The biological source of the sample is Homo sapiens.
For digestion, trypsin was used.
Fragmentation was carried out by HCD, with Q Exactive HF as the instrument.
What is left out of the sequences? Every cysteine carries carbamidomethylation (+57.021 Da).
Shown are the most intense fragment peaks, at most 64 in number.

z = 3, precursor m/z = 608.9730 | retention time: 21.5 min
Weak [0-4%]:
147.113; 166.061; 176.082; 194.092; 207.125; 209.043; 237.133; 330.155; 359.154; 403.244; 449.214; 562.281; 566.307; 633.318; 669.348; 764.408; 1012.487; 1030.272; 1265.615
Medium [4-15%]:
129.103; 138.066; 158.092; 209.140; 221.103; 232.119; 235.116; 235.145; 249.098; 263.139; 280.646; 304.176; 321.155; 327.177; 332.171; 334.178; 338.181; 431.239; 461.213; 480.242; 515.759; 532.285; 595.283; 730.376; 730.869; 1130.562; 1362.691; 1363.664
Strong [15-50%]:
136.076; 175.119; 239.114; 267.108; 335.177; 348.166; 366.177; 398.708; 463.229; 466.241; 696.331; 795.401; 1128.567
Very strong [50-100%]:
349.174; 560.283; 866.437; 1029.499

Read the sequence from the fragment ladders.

For precursor m/z 608.9730 and charge 3+: neutral mass 1823.897 Da.

The y series goes from the C-terminus, and its starting value is water plus a proton (19.018):
y1 175.119: +156.101 = R
y2 338.181: +163.062 = Y
y? 466.241: +128.060 = a gap consistent with Q, or A + G
y? 595.283: +129.042 = E
y? 696.331: +101.048 = T
y? 795.401: +99.070 = V
y? 866.437: +71.036 = A
y? 1029.499: +163.062 = Y
y? 1128.567: +99.068 = V
y? 1362.691: +234.124 = a gap consistent with H + P
End of the y ladder to MH+: 462.21 = an open gap

b series, N-terminal residue first, counted from a proton (1.007):
b2 267.108: +266.101 = a gap consistent with E + H
b3 366.177: +99.069 = V
b4 463.229: +97.052 = P
b5 560.283: +97.054 = P

From b 560.283, y 1128.567 and the neutral mass: 137.06 = H

So far the sequence reads [266.101]VPPHVYAVTE[128.060]YR, with masses in place of the unread parts.

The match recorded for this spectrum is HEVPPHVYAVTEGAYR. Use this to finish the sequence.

266.101 Da is HE, whose residues add up to 266.102.
128.060 Da is GA, whose residues add up to 128.059.
Peptide mass: 1823.895 Da (calculated).

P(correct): 0.99
Matched peaks: y1 at 175.119 | y2 at 338.181 | y4 at 466.241 | y5 at 595.283 | y6 at 696.331 | y7 at 795.401 | y8 at 866.437 | y9 at 1029.499 | y10 at 1128.567 | y11++ at 633.318 | y12 at 1362.691 | y13++ at 730.376 | b2 at 267.108 | b3 at 366.177 | b4 at 463.229 | b4++ at 232.119 | b5 at 560.283 | b5++ at 280.646 | b6++ at 349.174 | b7++ at 398.708 | b8++ at 480.242 | b9++ at 515.759 | y1-NH3 at 158.092 | y2-NH3 at 321.155 | y4-NH3 at 449.214 | b2-H2O at 249.098 | b3-H2O at 348.166 | a2 at 239.114 | a5 at 532.285 | int(HV-CO) at 209.140 | int(VY-CO) at 235.145 | int(HV) at 237.133 | int(VY) at 263.139 | int(PPH) at 332.171 | int(VYA) at 334.178 | int(TEGA) at 359.154 | int(VPPH) at 431.239 | imm. Y at 136.076